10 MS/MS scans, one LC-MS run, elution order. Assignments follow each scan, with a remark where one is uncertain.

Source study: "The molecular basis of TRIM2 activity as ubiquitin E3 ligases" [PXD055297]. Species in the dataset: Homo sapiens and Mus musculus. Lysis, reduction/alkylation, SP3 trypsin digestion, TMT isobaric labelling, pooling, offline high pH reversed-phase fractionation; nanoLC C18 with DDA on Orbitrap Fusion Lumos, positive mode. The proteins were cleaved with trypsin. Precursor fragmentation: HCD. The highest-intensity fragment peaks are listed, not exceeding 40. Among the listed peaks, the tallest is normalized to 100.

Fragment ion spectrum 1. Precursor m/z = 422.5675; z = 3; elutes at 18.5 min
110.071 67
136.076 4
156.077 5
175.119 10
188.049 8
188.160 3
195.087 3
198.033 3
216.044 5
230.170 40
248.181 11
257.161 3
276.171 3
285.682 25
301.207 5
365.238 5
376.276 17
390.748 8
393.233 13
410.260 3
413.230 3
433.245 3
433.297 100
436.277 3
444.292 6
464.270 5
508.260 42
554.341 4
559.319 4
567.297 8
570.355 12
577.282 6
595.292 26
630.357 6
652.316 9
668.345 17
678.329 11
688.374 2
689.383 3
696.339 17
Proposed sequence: (tmt)-YDSTHGK(tmt)
Conf.: 0.99
Precursor neutral mass: 1264.681 Da; Specificity: one end was not made by the enzyme
Fragment assignments:
110.071 67 imm(H)
136.076 4 imm(Y)
156.077 5 ?
175.119 10 ?
188.049 8 ?
188.160 3 ?
195.087 3 internal-HG
198.033 3 ?
216.044 5 ?
230.170 40 tag ion
248.181 11 ?
257.161 3 ?
276.171 3 ?
285.682 25 y3^2
301.207 5 ?
365.238 5 a1
376.276 17 y1
390.748 8 ?
393.233 13 b1
410.260 3 ?
413.230 3 ?
433.245 3 ?
433.297 100 y2
436.277 3 ?
444.292 6 ?
464.270 5 ?
508.260 42 b2
554.341 4 ?
559.319 4 ?
567.297 8 a3
570.355 12 y3
577.282 6 b3-H2O
595.292 26 b3
630.357 6 ?
652.316 9 ?
668.345 17 a4
678.329 11 b4-H2O
688.374 2 ?
689.383 3 ?
696.339 17 b4

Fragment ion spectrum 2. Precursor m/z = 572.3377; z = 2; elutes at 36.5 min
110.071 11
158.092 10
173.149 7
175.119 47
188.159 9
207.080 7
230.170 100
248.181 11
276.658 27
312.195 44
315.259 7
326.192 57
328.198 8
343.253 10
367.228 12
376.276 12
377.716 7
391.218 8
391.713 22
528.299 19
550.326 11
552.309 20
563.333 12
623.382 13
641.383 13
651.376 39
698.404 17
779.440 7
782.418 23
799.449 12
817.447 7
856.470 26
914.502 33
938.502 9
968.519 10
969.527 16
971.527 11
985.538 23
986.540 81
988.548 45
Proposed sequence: (tmt)-PSNLGTGLR
Conf.: 0.99
Precursor neutral mass: 1142.661 Da; Specificity: one end was not made by the enzyme
Fragment assignments:
110.071 11 ?
158.092 10 y1-NH3
173.149 7 ?
175.119 47 y1
188.159 9 ?
207.080 7 ?
230.170 100 tag ion
248.181 11 ?
276.658 27 ?
312.195 44 ?
315.259 7 ?
326.192 57 ?
328.198 8 y3-NH3
343.253 10 ?
367.228 12 ?
376.276 12 ?
377.716 7 ?
391.218 8 ?
391.713 22 ?
528.299 19 b3
550.326 11 ?
552.309 20 ?
563.333 12 precursor-H2O^2
623.382 13 b4-H2O
641.383 13 b4
651.376 39 ?
698.404 17 b5
779.440 7 ?
782.418 23 b6-NH3
799.449 12 b6
817.447 7 y8
856.470 26 b7
914.502 33 ?
938.502 9 ?
968.519 10 ?
969.527 16 ?
971.527 11 ?
985.538 23 ?
986.540 81 ?
988.548 45 ?

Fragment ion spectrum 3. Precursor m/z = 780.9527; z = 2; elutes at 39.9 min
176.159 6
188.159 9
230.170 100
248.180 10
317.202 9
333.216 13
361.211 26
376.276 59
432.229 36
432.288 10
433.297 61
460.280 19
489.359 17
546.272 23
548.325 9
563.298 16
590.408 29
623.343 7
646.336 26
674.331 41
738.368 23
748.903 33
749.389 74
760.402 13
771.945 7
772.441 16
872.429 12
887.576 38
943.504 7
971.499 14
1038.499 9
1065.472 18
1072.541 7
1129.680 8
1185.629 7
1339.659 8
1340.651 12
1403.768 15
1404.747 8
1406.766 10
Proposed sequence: (tmt)-SDNQPTVTIK(tmt)
Conf.: 0.99
Precursor neutral mass: 1559.891 Da; Specificity: one end was not made by the enzyme
Fragment assignments:
176.159 6 ?
188.159 9 ?
230.170 100 tag ion
248.180 10 ?
317.202 9 b1
333.216 13 ?
361.211 26 ?
376.276 59 y1
432.229 36 b2
432.288 10 ?
433.297 61 ?
460.280 19 ?
489.359 17 y2
546.272 23 b3
548.325 9 ?
563.298 16 ?
590.408 29 y3
623.343 7 ?
646.336 26 a4
674.331 41 b4
738.368 23 ?
748.903 33 ?
749.389 74 ?
760.402 13 ?
771.945 7 precursor-H2O^2
772.441 16 precursor-NH3^2
872.429 12 b6
887.576 38 y6
943.504 7 a7
971.499 14 b7
1038.499 9 ?
1065.472 18 ?
1072.541 7 b8
1129.680 8 y8
1185.629 7 b9
1339.659 8 ?
1340.651 12 ?
1403.768 15 ?
1404.747 8 ?
1406.766 10 ?

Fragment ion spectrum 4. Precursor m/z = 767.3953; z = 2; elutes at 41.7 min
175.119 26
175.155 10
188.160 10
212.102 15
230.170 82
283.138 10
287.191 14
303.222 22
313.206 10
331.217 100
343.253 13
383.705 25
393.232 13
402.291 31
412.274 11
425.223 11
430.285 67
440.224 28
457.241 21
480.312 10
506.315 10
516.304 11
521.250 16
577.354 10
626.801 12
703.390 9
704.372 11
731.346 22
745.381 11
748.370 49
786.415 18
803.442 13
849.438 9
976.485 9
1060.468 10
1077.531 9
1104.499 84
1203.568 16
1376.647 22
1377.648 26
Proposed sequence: (tmt)-TVPGSDW(kyn)TPNAR
Conf.: 0.90
From protein: Methionine--tRNA ligase, cytoplasmic (Mars1, Q68FL6); Location: 470-481; Precursor neutral mass: 1532.776 Da
Fragment assignments:
175.119 26 y1
175.155 10 ?
188.160 10 ?
212.102 15 internal-PN
230.170 82 tag ion
283.138 10 internal-PNA
287.191 14 ?
303.222 22 a1
313.206 10 ?
331.217 100 b1
343.253 13 ?
383.705 25 ?
393.232 13 ?
402.291 31 a2
412.274 11 b2-H2O
425.223 11 ?
430.285 67 b2
440.224 28 y4-NH3
457.241 21 y4
480.312 10 ?
506.315 10 ?
516.304 11 ?
521.250 16 ?
577.354 10 ?
626.801 12 ?
703.390 9 ?
704.372 11 ?
731.346 22 y6-NH3
745.381 11 ?
748.370 49 y6
786.415 18 b6
803.442 13 ?
849.438 9 ?
976.485 9 b7
1060.468 10 ?
1077.531 9 b8
1104.499 84 y10
1203.568 16 y11
1376.647 22 ?
1377.648 26 ?

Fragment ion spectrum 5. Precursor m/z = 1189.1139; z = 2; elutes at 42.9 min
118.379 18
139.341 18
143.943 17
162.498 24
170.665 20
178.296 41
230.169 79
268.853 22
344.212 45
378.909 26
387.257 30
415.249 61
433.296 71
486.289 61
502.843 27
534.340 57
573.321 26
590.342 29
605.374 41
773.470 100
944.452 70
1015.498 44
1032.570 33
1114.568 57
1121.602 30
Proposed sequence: (tmt)-NAASQQDAVTEGAMPAATGK(tmt) as its M+1 isotope
Conf.: 0.99
From protein: Myb-binding protein 1A (Mybbp1a, Q7TPV4); Location: 1195-1214; Precursor neutral mass: 2376.213 Da (M+1 peak)
Fragment assignments:
118.379 18 ?
139.341 18 ?
143.943 17 ?
162.498 24 ?
170.665 20 ?
178.296 41 ?
230.169 79 tag ion
268.853 22 ?
344.212 45 b1
378.909 26 ?
387.257 30 a2
415.249 61 b2
433.296 71 y2
486.289 61 b3
502.843 27 ?
534.340 57 y3
573.321 26 b4
590.342 29 ?
605.374 41 y4
773.470 100 y6
944.452 70 b7
1015.498 44 b8
1032.570 33 y9
1114.568 57 b9
1121.602 30 ?

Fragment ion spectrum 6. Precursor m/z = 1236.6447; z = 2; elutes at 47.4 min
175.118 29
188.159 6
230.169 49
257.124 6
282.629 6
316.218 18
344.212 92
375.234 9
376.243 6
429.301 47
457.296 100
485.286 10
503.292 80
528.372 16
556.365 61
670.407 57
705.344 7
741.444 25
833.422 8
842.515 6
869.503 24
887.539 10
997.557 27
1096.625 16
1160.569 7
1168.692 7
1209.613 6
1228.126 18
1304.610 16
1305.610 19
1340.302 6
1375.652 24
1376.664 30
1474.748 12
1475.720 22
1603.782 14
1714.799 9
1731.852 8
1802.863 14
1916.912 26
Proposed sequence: (tmt)-NLVNAQQVAGSAQQQSDQSIR as its M+1 isotope
Conf.: 0.95
From protein: Terminal uridylyltransferase 4 (Tut4, B2RX14); Location: 1394-1414; Precursor neutral mass: 2471.275 Da (M+1 peak)
Fragment assignments:
175.118 29 y1
188.159 6 ?
230.169 49 tag ion
257.124 6 internal-QQ
282.629 6 ?
316.218 18 a1
344.212 92 b1
375.234 9 y3
376.243 6 ?
429.301 47 a2
457.296 100 b2
485.286 10 y4-H2O
503.292 80 y4
528.372 16 a3
556.365 61 b3
670.407 57 b4
705.344 7 y6
741.444 25 b5
833.422 8 ?
842.515 6 ?
869.503 24 b6
887.539 10 ?
997.557 27 b7
1096.625 16 b8
1160.569 7 y10
1168.692 7 ?
1209.613 6 ?
1228.126 18 ?
1304.610 16 y12
1305.610 19 y12+i
1340.302 6 ?
1375.652 24 y13
1376.664 30 y13+i
1474.748 12 ?
1475.720 22 ?
1603.782 14 ?
1714.799 9 ?
1731.852 8 ?
1802.863 14 ?
1916.912 26 ?

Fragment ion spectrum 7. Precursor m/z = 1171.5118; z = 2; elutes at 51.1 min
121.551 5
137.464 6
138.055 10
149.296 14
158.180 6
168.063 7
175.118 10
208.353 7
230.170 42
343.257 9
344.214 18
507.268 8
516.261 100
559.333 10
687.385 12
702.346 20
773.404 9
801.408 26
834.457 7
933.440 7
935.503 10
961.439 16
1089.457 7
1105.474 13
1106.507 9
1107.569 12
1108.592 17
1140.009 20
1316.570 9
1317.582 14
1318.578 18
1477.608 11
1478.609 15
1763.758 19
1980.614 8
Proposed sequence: (tmt)-NGDWVC(cam)PNPSC(cam)GNM(ox)NFAR as its M+1 isotope
Conf.: 0.80
Precursor neutral mass: 2341.009 Da (M+1 peak)
Fragment assignments:
121.551 5 ?
137.464 6 ?
138.055 10 ?
149.296 14 ?
158.180 6 ?
168.063 7 ?
175.118 10 y1
208.353 7 ?
230.170 42 tag ion
343.257 9 ?
344.214 18 b1
507.268 8 y4
516.261 100 b3
559.333 10 ?
687.385 12 ?
702.346 20 b4
773.404 9 ?
801.408 26 b5
834.457 7 ?
933.440 7 a6
935.503 10 ?
961.439 16 b6
1089.457 7 ?
1105.474 13 ?
1106.507 9 ?
1107.569 12 ?
1108.592 17 ?
1140.009 20 ?
1316.570 9 y12-CH4SO
1317.582 14 y12-CH4SO+i
1318.578 18 y12-CH4SO+2i
1477.608 11 ?
1478.609 15 ?
1763.758 19 ?
1980.614 8 ?

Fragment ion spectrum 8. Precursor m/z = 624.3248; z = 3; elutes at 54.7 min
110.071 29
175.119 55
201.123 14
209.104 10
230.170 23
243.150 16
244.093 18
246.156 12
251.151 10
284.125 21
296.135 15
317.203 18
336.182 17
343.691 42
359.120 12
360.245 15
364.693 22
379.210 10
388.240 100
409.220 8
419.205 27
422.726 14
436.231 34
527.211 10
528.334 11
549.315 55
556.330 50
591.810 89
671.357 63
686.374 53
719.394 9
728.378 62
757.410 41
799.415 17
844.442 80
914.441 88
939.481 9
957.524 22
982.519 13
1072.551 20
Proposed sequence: (tmt)-SAPADGADLSAHLW(kyn)AR
Conf.: 0.90
From protein: 5'-nucleotidase domain containing 2 (Nt5dc2, A0A2I3BR81); Location: 49-64; Precursor neutral mass: 1869.953 Da
Fragment assignments:
110.071 29 imm(H)
175.119 55 y1
201.123 14 internal-LS
209.104 10 internal-AH
230.170 23 tag ion
243.150 16 ?
244.093 18 internal-ADG
246.156 12 y2
251.151 10 internal-HL
284.125 21 internal-PAD
296.135 15 internal-SAH
317.203 18 b1
336.182 17 ?
343.691 42 y5^2
359.120 12 internal-DGAD
360.245 15 a2
364.693 22 ?
379.210 10 y6^2
388.240 100 b2
409.220 8 internal-LSAH
419.205 27 y3-NH3
422.726 14 y7^2
436.231 34 y3
527.211 10 internal-PADGAD
528.334 11 a4
549.315 55 y4
556.330 50 b4
591.810 89 y11-H2O^2
671.357 63 b5
686.374 53 y5
719.394 9 ?
728.378 62 b6
757.410 41 y6
799.415 17 b7
844.442 80 y7
914.441 88 b8
939.481 9 ?
957.524 22 y8
982.519 13 ?
1072.551 20 y9

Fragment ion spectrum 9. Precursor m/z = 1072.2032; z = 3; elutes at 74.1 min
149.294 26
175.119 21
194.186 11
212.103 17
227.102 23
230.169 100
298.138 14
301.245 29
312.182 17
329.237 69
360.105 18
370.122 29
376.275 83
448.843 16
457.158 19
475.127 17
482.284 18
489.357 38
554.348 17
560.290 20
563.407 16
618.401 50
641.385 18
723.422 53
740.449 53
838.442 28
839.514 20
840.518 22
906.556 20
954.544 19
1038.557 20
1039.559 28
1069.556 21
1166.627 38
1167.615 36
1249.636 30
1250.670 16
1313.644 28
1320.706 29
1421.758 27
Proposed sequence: (tmt)-VPQSVVDDEDSSLQTAM(ox)GASLDLQGLHR as its M+1 isotope
Conf.: 0.99
From protein: ATP-dependent RNA helicase DDX54 (Ddx54, Q8K4L0); Location: 484-511; Precursor neutral mass: 3213.588 Da (M+1 peak)
Fragment assignments:
149.294 26 ?
175.119 21 y1
194.186 11 ?
212.103 17 ?
227.102 23 ?
230.169 100 tag ion
298.138 14 ?
301.245 29 a1
312.182 17 y2
329.237 69 b1
360.105 18 internal-DDE
370.122 29 ?
376.275 83 ?
448.843 16 ?
457.158 19 ?
475.127 17 internal-DDED
482.284 18 y4
489.357 38 ?
554.348 17 b3
560.290 20 ?
563.407 16 ?
618.401 50 ?
641.385 18 b4
723.422 53 y6
740.449 53 b5
838.442 28 y7
839.514 20 b6
840.518 22 b6+i
906.556 20 ?
954.544 19 b7
1038.557 20 y9
1039.559 28 y9+i
1069.556 21 b8
1166.627 38 y11
1167.615 36 ?
1249.636 30 ?
1250.670 16 ?
1313.644 28 b10
1320.706 29 y13-CH4SO
1421.758 27 ?

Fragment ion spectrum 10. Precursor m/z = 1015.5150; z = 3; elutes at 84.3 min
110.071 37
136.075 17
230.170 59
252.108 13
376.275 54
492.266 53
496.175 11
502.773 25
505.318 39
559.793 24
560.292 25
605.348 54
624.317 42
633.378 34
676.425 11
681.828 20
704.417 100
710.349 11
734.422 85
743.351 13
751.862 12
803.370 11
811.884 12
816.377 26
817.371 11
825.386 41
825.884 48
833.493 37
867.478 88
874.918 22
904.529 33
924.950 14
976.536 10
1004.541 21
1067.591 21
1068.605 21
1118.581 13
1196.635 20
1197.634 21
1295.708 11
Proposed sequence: (tmt)-FDLVYHNEN(deam)GTEVVEYAVTQEK(tmt) as its M+1 isotope
Conf.: 0.90
From protein: Coilin (Coil, Q5SU73); Location: 524-545; Precursor neutral mass: 3043.523 Da (M+1 peak)
Fragment assignments:
110.071 37 imm(H)
136.075 17 imm(Y)
230.170 59 tag ion
252.108 13 internal-HN
376.275 54 y1
492.266 53 b2
496.175 11 internal-HNEN(deam)
502.773 25 b6^2
505.318 39 y2
559.793 24 b7^2
560.292 25 b7^2+i
605.348 54 b3
624.317 42 b8^2
633.378 34 y3
676.425 11 a4
681.828 20 b9^2
704.417 100 b4
710.349 11 ?
734.422 85 y4
743.351 13 ?
751.862 12 b11-H2O^2
803.370 11 ?
811.884 12 ?
816.377 26 b12-H2O^2
817.371 11 ?
825.386 41 b12^2
825.884 48 b12^2+i
833.493 37 y5
867.478 88 b5
874.918 22 b13^2
904.529 33 y6
924.950 14 ?
976.536 10 ?
1004.541 21 b6
1067.591 21 y7
1068.605 21 ?
1118.581 13 b7
1196.635 20 y8
1197.634 21 y8+i
1295.708 11 y9